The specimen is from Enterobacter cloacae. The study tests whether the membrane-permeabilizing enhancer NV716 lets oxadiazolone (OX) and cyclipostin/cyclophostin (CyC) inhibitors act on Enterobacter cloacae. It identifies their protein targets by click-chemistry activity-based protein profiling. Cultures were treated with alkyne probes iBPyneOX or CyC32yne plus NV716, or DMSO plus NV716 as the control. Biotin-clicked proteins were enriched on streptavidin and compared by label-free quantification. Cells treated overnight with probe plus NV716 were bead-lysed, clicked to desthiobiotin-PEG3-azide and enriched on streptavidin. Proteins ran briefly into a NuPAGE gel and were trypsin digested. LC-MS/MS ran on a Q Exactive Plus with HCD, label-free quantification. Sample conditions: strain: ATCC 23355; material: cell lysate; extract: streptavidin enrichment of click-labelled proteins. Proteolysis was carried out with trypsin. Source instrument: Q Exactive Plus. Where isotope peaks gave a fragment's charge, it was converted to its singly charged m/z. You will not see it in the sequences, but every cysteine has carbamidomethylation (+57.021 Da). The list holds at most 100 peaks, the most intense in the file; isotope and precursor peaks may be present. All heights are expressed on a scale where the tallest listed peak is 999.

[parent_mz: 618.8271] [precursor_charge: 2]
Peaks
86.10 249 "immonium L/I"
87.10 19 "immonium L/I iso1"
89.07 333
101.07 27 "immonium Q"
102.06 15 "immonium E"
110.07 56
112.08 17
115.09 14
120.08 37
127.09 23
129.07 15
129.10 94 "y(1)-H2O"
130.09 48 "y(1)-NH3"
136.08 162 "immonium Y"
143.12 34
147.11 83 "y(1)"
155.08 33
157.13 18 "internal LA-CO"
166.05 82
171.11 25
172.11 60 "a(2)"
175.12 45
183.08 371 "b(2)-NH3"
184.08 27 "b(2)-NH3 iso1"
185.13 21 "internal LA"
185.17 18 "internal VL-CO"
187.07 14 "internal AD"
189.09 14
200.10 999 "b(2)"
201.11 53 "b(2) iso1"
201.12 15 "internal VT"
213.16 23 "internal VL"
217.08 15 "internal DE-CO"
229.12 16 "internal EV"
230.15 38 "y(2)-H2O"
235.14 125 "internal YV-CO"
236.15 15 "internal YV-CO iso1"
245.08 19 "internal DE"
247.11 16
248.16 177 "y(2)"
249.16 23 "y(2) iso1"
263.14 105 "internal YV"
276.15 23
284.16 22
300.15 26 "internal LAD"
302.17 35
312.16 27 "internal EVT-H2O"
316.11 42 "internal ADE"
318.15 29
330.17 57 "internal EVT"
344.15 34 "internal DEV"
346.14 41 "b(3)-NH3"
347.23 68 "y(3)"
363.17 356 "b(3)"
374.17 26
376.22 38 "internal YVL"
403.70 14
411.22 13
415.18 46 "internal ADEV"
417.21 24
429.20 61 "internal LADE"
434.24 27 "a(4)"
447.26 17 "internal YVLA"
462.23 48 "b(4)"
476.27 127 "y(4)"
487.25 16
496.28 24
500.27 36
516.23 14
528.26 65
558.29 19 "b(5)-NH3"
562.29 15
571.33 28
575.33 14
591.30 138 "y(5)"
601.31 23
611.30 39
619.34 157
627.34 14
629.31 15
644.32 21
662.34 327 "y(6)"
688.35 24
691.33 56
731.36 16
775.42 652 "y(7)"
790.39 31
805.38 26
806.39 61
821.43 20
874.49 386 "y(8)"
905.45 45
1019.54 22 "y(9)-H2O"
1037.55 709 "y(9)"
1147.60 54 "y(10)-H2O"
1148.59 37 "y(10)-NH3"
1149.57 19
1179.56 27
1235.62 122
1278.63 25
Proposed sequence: AQYVLADEVTK
ID confidence: 0.99
Calculated monoisotopic mass: 1235.6398 Da | Matched intensity: 77% | Protein's organism: Enterobacter cloacae | Order not shown by the fragments: A1-Q2